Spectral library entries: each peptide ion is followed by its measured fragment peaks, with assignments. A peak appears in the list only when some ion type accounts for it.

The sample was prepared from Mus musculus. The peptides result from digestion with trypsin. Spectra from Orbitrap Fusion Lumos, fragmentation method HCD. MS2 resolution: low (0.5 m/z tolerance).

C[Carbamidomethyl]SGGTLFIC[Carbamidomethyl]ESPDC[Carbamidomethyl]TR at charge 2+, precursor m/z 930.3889
133.14 17 a1
175.14 27 y1
230.06 17 b2-H2O
248.05 21 b2
276.13 17 y2
305.02 18 b3
362.12 38 b4
436.21 54 y3
445.11 42 b5-H2O
463.21 18 b5
548.26 21 a6
558.18 35 b6-H2O
648.23 96 y5
649.22 23 y5 isotope
705.23 27 b7-H2O
723.22 25 b7
735.26 100 y6
736.18 17 y6 isotope
864.26 59 y7
865.22 20 y7 isotope
921.27 18 parent-H2O^2+
1024.35 65 y8
1025.33 23 y8 isotope
1284.49 34 y10
1285.56 24 y10 isotope
P(correct): 0.99